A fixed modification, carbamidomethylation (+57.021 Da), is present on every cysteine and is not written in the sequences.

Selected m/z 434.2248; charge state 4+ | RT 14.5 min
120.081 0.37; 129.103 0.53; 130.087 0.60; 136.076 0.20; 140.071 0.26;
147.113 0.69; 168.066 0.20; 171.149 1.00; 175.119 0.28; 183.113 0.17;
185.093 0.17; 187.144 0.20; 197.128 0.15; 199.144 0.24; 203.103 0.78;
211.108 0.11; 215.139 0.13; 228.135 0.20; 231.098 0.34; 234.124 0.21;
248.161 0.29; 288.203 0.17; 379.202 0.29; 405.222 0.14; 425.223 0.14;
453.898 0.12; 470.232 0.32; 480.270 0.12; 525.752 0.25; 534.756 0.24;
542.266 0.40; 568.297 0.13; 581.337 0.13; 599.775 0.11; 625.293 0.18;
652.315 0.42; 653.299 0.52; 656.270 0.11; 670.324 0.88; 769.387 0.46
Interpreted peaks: 147.11 y1, 568.30 y11++, 379.20 y11+++, 453.90 y13+++, 228.14 b2, 129.10 y1-H2O, 130.09 y1-NH3, 211.11 b2-NH3, 120.08 immonium F
Best hit: LNFSHGTHEAHAATIK (highly likely, 90%)
Calculated monoisotopic mass: 1732.8645 Da
Precursor error: +3.2 ppm
Share of listed intensity explained: 25%
Cleavages seen: 4 of 15
Observed mass: 1732.870 Da
Residues the ladder does not order: L1-N2, S4-H5, G6-I15

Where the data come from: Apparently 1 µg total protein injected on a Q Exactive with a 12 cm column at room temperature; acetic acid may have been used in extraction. Protease: trypsin. The fragments were produced by HCD.